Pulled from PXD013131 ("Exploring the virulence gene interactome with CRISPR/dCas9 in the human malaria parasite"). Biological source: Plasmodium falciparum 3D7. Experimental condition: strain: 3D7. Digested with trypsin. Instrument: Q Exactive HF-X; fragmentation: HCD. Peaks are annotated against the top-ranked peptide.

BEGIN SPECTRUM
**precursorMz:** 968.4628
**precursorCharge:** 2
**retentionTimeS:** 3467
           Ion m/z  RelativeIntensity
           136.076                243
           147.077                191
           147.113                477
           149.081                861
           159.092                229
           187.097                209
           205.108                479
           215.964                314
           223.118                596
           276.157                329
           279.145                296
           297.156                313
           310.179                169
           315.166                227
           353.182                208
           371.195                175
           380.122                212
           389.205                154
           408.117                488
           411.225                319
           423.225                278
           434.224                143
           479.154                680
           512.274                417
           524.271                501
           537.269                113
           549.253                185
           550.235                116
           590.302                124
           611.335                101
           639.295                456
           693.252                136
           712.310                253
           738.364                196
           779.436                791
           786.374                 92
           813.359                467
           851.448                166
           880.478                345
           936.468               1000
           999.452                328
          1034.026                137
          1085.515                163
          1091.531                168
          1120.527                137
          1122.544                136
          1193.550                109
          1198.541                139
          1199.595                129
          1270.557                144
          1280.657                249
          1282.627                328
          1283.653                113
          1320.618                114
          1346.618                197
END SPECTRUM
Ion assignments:
147.113  y1 +K
276.157  y2 +E
423.225  y3 +F
524.271  y4 +T
639.295  y5 +D
738.364  y6 +V
851.448  y7 +L
1199.595  y10 +NSF
1346.618  y11 +M[Oxidation]
590.302  b5
1198.541  b10
1282.627  y11-CH4SO
936.468  p-CH4SO^2
Interpretation: KSM[Oxidation]NIM[Oxidation]NSFLVDTFEK, 0.99
Modifications: oxidation on M3 and oxidation on M6 | Formula: C84H134N20O28S2 | Theoretical neutral mass: 1934.9118 Da | Precursor mass error: -0.4 ppm | Matched intensity: 28% | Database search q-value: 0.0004 | Protein: Histone H2B (PF3D7_1105100, Q8IIV1) | Residues: 50-65 | Precursor neutral mass: 1934.911 Da | Residues the ladder does not order: K1-I5, N7-F9